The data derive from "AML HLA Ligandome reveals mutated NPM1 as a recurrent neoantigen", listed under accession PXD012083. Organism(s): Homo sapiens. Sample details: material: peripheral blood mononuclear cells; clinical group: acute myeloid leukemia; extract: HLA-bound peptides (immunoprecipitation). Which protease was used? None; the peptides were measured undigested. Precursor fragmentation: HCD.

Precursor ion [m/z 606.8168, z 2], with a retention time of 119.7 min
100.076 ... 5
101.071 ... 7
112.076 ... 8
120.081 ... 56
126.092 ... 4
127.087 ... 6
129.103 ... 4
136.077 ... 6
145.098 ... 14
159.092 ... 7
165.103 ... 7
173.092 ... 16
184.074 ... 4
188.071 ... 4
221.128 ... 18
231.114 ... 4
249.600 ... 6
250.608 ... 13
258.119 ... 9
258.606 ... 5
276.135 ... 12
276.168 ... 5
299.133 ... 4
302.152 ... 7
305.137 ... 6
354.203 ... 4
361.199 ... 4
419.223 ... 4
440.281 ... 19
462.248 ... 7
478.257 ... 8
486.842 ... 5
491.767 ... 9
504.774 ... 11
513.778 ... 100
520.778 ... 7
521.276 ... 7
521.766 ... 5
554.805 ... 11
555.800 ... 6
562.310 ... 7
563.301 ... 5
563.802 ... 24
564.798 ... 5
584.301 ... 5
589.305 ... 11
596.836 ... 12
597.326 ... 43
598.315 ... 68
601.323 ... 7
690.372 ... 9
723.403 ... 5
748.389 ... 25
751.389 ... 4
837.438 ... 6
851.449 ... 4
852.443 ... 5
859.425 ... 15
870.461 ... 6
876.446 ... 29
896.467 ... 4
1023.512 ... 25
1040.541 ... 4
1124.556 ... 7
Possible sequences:
1. ATFQFRTRW [very high, 98%]
Mods: none | Calculated monoisotopic mass: 1211.6200 Da | Precursor mass error: -0.8 ppm | Matched intensity: 41% | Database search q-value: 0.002 | From protein: GPI-anchor transamidase component PIGT (PIGT, Q969N2) | Protein's organism: Homo sapiens | Neutral mass: 1211.619 Da | Residues the ladder does not order: A1-T2, F3-R6
Annotation:
101.071 imm Q
120.081 imm F
145.098 a2
159.092 imm W
173.092 b2
302.152 b3-H2O
361.199 y2
462.248 y3
504.774 b8^2
520.778 y7^2
521.276 y7^2 iso1
598.315 prec-NH3^2
601.323 y4-NH3
748.389 y5-NH3
751.389 b6
852.443 b7
876.446 y6-NH3
1023.512 y7-NH3
1040.541 y7
1124.556 y8-NH3